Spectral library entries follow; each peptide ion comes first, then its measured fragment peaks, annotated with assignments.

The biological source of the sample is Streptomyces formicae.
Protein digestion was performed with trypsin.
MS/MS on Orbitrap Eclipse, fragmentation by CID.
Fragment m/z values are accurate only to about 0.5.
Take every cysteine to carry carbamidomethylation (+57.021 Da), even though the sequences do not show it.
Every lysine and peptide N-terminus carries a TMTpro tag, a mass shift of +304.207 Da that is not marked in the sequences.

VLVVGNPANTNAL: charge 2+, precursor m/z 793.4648
401.10  2
404.29  5 = b1+
418.25  1 = y4+
451.34  3
498.18  2
505.82  2
514.26  2
515.35  1
517.37  5 = b2+
532.23  2 = y5+
550.50  1
616.45  11 = b3+
626.32  2
626.84  1
635.42  7
669.46  1
678.29  1
682.34  2 = y7-H2O+
683.34  8 = y7-NH3+
683.92  2
684.74  3
685.33  6
686.02  2
692.50  3
696.02  1
700.36  20 = y7+
715.49  13 = b4+
718.81  5
719.34  5
719.84  3
727.39  2
728.00  100
753.47  2
753.91  2
758.36  2
758.72  2
762.48  3
766.96  3
767.38  3
772.51  2
775.43  3
775.90  6
776.51  8
784.44  3 = parent-H2O++
784.87  1
814.42  1
829.44  1
854.36  2
871.46  11 = y9+
872.33  3 = y9+ isotope
886.60  37 = b6+
887.49  4 = b6+ isotope
887.88  2
931.43  1
970.45  9 = y10+
1009.54  3
1009.89  1
1010.60  3
1054.66  11 = b8+
1069.50  5 = y11+
1168.70  6 = b9+
1182.67  7 = y12+
1269.70  4 = b10+
1368.84  2
Assignment confidence: 99%